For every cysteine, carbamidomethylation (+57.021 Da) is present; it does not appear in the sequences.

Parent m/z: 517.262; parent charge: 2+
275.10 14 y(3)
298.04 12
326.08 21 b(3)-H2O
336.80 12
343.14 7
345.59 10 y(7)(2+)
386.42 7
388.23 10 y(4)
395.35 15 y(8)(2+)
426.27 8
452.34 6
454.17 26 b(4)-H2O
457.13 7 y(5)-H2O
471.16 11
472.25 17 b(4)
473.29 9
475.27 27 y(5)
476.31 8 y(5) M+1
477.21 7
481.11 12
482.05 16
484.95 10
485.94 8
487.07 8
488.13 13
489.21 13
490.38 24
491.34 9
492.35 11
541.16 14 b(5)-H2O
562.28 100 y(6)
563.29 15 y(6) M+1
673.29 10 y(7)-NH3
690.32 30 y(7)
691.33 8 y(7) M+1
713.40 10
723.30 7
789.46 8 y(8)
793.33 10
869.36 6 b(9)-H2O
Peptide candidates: {"EDVQSSLGAK": "99%"}
PTMs: none
Calculated monoisotopic mass: 1032.5088 Da
Explained intensity: 60%
Bonds covered: 6 of 9
Precursor neutral mass: 1032.509 Da
Order taken from the database: E1-D2, G8-K10

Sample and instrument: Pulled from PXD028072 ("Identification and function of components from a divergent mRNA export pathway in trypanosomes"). Taxon: Trypanosoma cruzi Dm28c. Experimental condition: strain: Dm28c; treatment: pull-down bait TcSub2. The digest was prepared with trypsin. Instrument | LTQ Orbitrap XL ETD. Low-resolution MS/MS; allow 0.5 m/z on fragment masses.